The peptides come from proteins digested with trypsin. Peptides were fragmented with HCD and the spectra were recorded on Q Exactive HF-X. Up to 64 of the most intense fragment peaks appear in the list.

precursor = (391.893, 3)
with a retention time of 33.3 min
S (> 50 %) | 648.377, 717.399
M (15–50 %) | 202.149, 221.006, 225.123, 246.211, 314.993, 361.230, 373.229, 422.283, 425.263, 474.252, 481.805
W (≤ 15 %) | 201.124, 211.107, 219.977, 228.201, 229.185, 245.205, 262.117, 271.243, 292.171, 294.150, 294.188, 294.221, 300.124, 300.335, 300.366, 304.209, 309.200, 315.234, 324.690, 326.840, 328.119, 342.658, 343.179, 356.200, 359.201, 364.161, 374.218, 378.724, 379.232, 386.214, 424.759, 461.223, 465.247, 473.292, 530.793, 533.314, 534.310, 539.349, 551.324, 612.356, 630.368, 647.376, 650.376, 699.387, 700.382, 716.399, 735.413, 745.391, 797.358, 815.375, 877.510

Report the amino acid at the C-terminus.
Arginine (R).

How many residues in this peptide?
The peptide is 9 residues long.

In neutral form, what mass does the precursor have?
1172.657 Da, calculated as (m/z − 1.00728) × 3.

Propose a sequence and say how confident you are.
ILK[Label:2H(4)]S[Phospho]PEIQR[Label:13C(6)]
Conf.: very strong
Could also be: none

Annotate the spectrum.
309.200 -> y2; 422.283 -> y3; 551.324 -> y4; 648.377 -> y5; 324.690 -> y5^2+; 815.375 -> y6; 474.252 -> y7^2+; 530.793 -> y8^2+; 292.171 -> y2-17; 533.314 -> y4-18; 630.368 -> y5-18; 717.399 -> y6-98; 797.358 -> y6-18; 359.201 -> y6-98^2+; 425.263 -> y7-98^2+; 465.247 -> y7-18^2+; 481.805 -> y8-98^2+; 386.214 -> prec-17^3+; 246.211 -> int LK[Label:2H(4)]; 300.124 -> int K[Label:2H(4)]S[Phospho]

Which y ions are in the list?
y2, y3, y4, y5, y6, y7 and y8.